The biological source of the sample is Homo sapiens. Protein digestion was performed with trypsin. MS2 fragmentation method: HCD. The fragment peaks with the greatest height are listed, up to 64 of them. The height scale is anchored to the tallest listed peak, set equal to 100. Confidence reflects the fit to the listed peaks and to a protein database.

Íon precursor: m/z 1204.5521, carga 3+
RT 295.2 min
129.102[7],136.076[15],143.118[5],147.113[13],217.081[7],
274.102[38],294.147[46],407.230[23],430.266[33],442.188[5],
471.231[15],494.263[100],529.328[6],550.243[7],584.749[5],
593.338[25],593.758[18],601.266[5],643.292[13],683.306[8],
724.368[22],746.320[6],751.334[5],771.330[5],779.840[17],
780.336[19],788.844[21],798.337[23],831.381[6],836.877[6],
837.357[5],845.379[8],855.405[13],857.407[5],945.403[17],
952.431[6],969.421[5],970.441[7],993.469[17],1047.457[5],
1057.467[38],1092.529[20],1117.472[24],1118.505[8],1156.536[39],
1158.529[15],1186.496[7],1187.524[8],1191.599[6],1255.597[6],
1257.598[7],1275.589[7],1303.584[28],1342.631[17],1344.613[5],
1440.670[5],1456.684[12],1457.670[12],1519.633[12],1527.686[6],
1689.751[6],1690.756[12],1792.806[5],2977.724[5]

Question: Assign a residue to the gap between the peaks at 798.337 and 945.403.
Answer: The gap amounts to 147.066; the matching residue is phenylalanine (F) at residue mass 147.068.

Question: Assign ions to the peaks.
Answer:
147.113: y(1) +K
294.147: y(2) +M[Oxidation]
407.230: y(3) +I
494.263: y(4) +S
593.338: y(5) +V
724.368: y(6) +M
855.405: y(7) +M
970.441: y(8) +D
1057.467: y(9) +S
1156.536: y(10) +V
1255.597: y(11) +V
1342.631: y(12) +S
1456.684: y(13) +N
1690.756: y(15) +YA
471.231: b(4)
683.306: b(6) +PD
798.337: b(7) +D
945.403: b(8) +F
1117.472: b(10) +TA
1303.584: b(12) +SV
788.844: b(15)++ +SEG
1689.751: b(16) +I
845.379: b(16)++
129.102: y(1)-H2O
430.266: y(4)-CH4SO
529.328: y(5)-CH4SO
952.431: y(8)-H2O
993.469: y(9)-CH4SO
1191.599: y(11)-CH4SO
780.336: b(7)-H2O
550.243: b(10)-H2O++
1186.496: b(11)-H2O
593.758: b(11)-H2O++
643.292: b(12)-H2O++
751.334: b(14)-H2O++
779.840: b(15)-H2O++
836.877: b(16)-NH3++
1275.589: a(12)
217.081: int. SE
274.102: int. SEG
136.076: immonium Y

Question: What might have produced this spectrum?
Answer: {"GQERPDDFTASVSEGIMTYANSVVSDMMVSIM[Oxidation]K": "99%"}